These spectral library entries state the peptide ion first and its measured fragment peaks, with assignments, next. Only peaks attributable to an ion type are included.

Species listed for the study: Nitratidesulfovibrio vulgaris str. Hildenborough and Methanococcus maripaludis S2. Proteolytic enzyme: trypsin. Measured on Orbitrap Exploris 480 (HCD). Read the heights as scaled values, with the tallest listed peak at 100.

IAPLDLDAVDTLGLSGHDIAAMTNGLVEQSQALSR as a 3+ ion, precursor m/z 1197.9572
-----
157.134 (25) a2
183.150 (45) internal PL-CO
185.129 (27) b2
211.145 (27) internal PL
262.152 (30) y2
282.183 (23) b3
326.173 (100) internal PLD
439.257 (37) internal PLDL
446.274 (21) y4
510.300 (18) b5
554.284 (72) internal PLDLD
625.321 (39) internal PLDLDA
661.366 (31) y6
789.425 (40) y7
902.463 (23) b18++
918.468 (91) y8
1017.538 (74) y9
1093.053 (21) y21++
1136.582 (65) y33+++
1178.098 (42) y23++
1187.640 (44) y11
1285.167 (29) y25++
1301.684 (36) y12
1342.681 (62) y26++
1392.217 (42) y27++
1402.736 (44) y13
1427.735 (43) y28++
1485.246 (53) y29++
1533.780 (27) y14
1541.784 (26) y30++
1599.294 (36) y31++
1604.812 (19) y15
-----
Probability correct: 99%

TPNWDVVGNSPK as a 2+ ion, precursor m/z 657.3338
-----
129.103 (100) y1-H2O
147.113 (23) y1
157.098 (27) internal VG
171.113 (34) a2
185.092 (36) internal SP
199.108 (38) b2
212.103 (26) internal PN
244.166 (33) y2
295.144 (13) b3-H2O
502.263 (46) y5
598.292 (16) y11-NH3++
601.332 (57) y6
606.806 (55) y11++
700.400 (38) y7
815.430 (89) y8
1001.509 (63) y9
1098.524 (13) y10-NH3
1115.550 (51) y10
-----
Probability correct: 99%